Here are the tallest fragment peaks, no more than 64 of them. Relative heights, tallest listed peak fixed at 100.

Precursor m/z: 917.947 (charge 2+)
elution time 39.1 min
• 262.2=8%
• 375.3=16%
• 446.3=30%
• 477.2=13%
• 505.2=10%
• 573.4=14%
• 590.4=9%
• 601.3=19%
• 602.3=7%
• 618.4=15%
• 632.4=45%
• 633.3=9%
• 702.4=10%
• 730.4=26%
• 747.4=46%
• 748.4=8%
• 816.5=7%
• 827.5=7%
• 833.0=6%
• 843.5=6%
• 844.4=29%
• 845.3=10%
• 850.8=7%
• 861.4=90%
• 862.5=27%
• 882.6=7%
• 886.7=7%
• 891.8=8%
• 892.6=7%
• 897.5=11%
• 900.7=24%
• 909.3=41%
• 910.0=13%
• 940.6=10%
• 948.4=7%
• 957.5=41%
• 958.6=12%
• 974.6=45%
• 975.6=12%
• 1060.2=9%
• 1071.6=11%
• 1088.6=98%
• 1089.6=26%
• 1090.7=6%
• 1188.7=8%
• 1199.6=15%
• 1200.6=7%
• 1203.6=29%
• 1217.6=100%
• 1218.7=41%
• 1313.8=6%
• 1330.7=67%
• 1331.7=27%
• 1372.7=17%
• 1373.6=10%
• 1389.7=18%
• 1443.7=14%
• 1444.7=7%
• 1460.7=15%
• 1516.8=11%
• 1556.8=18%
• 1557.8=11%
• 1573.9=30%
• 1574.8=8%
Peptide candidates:
  FGNWLENLNDWAISR, probability 0.99
Calculated mass: 1833.8798 Da
Share of listed intensity explained: 82%
Source protein: Isoleucine--tRNA ligase (ileS, A0AAC9W1N0)
Location: 436-450
Annotation:
262.2	y2
375.3	y3
446.3	y4
632.4	y5
861.4	y7
974.6	y8
1088.6	y9
1217.6	y10
1330.7	y11
1516.8	y12
505.2	b4
618.4	b5
1203.6	b10
1389.7	b11
1460.7	b12
1573.9	b13
1199.6	y10-H2O
1313.8	y11-NH3
601.3	b5-NH3
1372.7	b11-NH3
1443.7	b12-NH3
1556.8	b13-NH3
477.2	a4
590.4	a5
730.4	b6-NH3 or y6-NH3
747.4	y6 or b6
957.5	b8-NH3 or y8-NH3
1071.6	y9-NH3 or b9-NH3
909.3	p-H2O++
602.3	b5-NH3 13C
633.3	y5 13C
862.5	y7 13C
975.6	y8 13C
1089.6	y9 13C
1218.7	y10 13C
1331.7	y11 13C
1373.6	b11-NH3 13C
1444.7	b12-NH3 13C
1557.8	b13-NH3 13C
1574.8	b13 13C

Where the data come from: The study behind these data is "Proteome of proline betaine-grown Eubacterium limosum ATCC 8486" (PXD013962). Taxon: Eubacterium limosum. Experimental condition: strain: ATCC 8486; material: cells; medium: defined medium with 50 mM proline betaine; treatment: growth substrate proline betaine. Cleavage enzyme: trypsin. Mass spectrometer used: Orbitrap Fusion. MS2 resolution: low (0.5 m/z tolerance).